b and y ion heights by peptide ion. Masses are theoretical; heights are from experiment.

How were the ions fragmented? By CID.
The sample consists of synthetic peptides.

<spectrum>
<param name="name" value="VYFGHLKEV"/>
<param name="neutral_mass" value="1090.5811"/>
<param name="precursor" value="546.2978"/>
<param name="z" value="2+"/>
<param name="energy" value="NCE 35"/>
<mass>992.52 974.51 845.47 829.46 717.37 682.39 625.37 604.29 496.76 488.31 487.76 467.23 423.24 415.23 410.21 375.22 359.19 313.19 263.14 247.13</mass>
<height>9 8 37 86 24 26 12 8 72 47 100 3 9 57 7 16 1 5 34 6</height>
<ann>"y8" "b8" "b7" "y7" "b6" "y6" "y5" "b5" "y8^2" "y4" "b8^2" "b4" "b7^2" "y7^2" "b3" "y3" "b6^2" "y5^2" "b2" "y2"</ann>
</spectrum>

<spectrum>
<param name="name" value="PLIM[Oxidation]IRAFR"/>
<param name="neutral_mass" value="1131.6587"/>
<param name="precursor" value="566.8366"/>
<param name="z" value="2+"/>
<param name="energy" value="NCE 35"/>
<mass>1035.61 958.55 922.53 811.49 809.45 740.45 662.41 584.35 549.33 471.26 461.77 406.25 405.23 393.22 324.23 322.19 275.17 211.14 175.12</mass>
<height>1 83 2 8 5 25 12 13 100 24 17 6 7 35 20 11 2 53 29</height>
<ann>"y8" "b8" "y7" "b7" "y6" "b6" "y5" "b5" "y4" "b4" "y7^2" "b7^2" "y6^2" "y3" "b3" "y2" "y4^2" "b2" "y1"</ann>
</spectrum>

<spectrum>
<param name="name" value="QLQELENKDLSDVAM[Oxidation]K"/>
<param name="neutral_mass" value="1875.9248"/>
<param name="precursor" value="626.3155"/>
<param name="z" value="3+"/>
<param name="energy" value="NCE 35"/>
<mass>1512.75 1378.69 1265.60 1211.63 1136.56 1098.54 1022.52 983.52 894.42 865.92 855.42 818.40 792.40 779.40 756.88 754.37 741.38 707.35 689.85 666.31 649.83 633.31 612.34 606.32 579.28 568.78 549.77 511.76 499.25 492.26 464.25 447.72 390.20 370.21 365.19 333.66 294.15 290.14 242.15 183.10</mass>
<height>1 1 1 1 1 2 1 1 23 7 2 69 4 24 3 41 3 8 42 100 4 5 3 11 36 41 13 6 2 2 28 3 4 2 12 5 4 1 3 1</height>
<ann>"b13" "y12" "y11" "b10" "y10" "b9" "y9" "b8" "y8" "b15^2" "b7" "y14^2" "b14^2" "y7" "b13^2" "y13^2" "b6" "b12^2" "y12^2" "y6" "b11^2" "y11^2" "b5" "b10^2" "y5" "y10^2" "b9^2" "y9^2" "b4" "b8^2" "y4" "y8^2" "y7^2" "b3" "y3" "y6^2" "y2" "y5^2" "b2" "y3^2"</ann>
</spectrum>

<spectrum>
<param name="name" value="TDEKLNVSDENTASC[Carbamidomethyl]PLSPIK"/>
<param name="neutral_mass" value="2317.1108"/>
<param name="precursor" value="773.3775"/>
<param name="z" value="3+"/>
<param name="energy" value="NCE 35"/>
<mass>1664.71 1518.71 1504.68 1417.64 1346.61 1316.65 1245.56 1187.61 1131.52 1086.51 1073.57 1051.53 1002.47 981.44 972.52 937.93 922.96 901.48 887.45 881.38 866.41 832.86 814.45 809.39 800.41 759.86 752.84 716.34 709.33 701.35 673.81 658.83 654.42 623.28 594.31 587.30 566.26 557.37 537.29 501.74 474.22 451.24 444.28 444.23 357.25 351.18 346.12 294.16 279.19 260.20 222.64 217.08</mass>
<height>1 1 1 7 6 2 10 6 14 33 14 13 14 78 100 49 7 92 13 8 2 14 38 7 36 22 69 21 43 20 46 13 71 21 24 13 14 7 7 6 6 8 46 46 48 2 5 3 1 1 1 1</height>
<ann>"b15" "y14" "b14" "b13" "b12" "y12" "b11" "y11" "b10" "b20^2" "y10" "y19^2" "b9" "b18^2" "y9" "b17^2" "y17^2" "y8" "b8" "b16^2" "y16^2" "b15^2" "y7" "y15^2" "b7" "y14^2" "b14^2" "y13^2" "b13^2" "b6" "b12^2" "y12^2" "y6" "b11^2" "y11^2" "b5" "b10^2" "y5" "y10^2" "b9^2" "b4" "y8^2" "y4" "b8^2" "y3" "b6^2" "b3" "b5^2" "y5^2" "y2" "y4^2" "b2"</ann>
</spectrum>

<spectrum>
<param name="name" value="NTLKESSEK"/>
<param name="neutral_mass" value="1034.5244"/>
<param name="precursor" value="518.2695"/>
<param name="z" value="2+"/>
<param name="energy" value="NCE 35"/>
<mass>921.49 889.43 820.44 760.38 707.36 673.35 586.32 579.26 461.25 457.28 450.22 445.22 410.72 363.19 354.18 337.18 329.18 290.13 276.16 229.14 225.61 216.10 147.11</mass>
<height>3 19 85 5 100 4 18 71 66 16 39 5 26 9 6 1 19 3 6 1 1 28 1</height>
<ann>"y8" "b8" "y7" "b7" "y6" "b6" "b5" "y5" "y8^2" "b4" "y4" "b8^2" "y7^2" "y3" "y6^2" "b6^2" "b3" "y5^2" "y2" "b4^2" "y4^2" "b2" "y1"</ann>
</spectrum>